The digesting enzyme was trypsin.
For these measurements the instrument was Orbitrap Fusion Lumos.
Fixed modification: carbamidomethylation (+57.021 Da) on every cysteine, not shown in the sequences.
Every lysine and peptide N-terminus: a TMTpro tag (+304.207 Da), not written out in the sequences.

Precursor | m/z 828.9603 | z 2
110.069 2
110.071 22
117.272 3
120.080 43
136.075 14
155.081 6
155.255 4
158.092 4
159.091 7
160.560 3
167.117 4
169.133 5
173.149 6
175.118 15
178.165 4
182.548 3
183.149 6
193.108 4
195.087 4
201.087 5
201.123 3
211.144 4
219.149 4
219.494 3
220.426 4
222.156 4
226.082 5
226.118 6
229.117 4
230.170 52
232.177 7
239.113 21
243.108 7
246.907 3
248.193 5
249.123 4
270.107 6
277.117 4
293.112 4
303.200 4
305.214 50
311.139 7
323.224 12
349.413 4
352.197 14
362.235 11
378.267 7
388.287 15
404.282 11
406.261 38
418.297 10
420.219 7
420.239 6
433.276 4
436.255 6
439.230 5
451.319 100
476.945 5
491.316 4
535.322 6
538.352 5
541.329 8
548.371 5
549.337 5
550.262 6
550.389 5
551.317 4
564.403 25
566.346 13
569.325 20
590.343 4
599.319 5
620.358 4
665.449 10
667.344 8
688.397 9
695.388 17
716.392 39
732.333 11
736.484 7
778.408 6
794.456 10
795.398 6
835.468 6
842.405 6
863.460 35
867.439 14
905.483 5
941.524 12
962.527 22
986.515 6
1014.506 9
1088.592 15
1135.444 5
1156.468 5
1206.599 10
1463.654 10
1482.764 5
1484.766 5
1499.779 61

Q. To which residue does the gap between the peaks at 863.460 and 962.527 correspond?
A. The gap equals 99.067 and corresponds to valine (V), which has a residue mass of 99.068.

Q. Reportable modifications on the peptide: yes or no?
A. No.

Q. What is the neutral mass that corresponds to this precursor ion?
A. 1655.906 Da, calculated as (m/z − 1.00728) × 2.

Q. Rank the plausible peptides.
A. TYFFVEDK [almost certain]

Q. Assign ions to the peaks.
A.
ion	m/z
imm. F	120.080
imm. Y	136.075
intact tag	305.214
a1	378.267
b1	406.261
y1	451.319
a2	541.329
b2-H2O	551.317
y2	566.346
b2	569.325
a3	688.397
y3	695.388
b3	716.392
y4	794.456
a4	835.468
b4	863.460
y5	941.524
b5	962.527
y6	1088.592
b7	1206.599

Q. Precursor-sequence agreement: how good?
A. Calculated m/z: 828.9601; error: +0.3 ppm.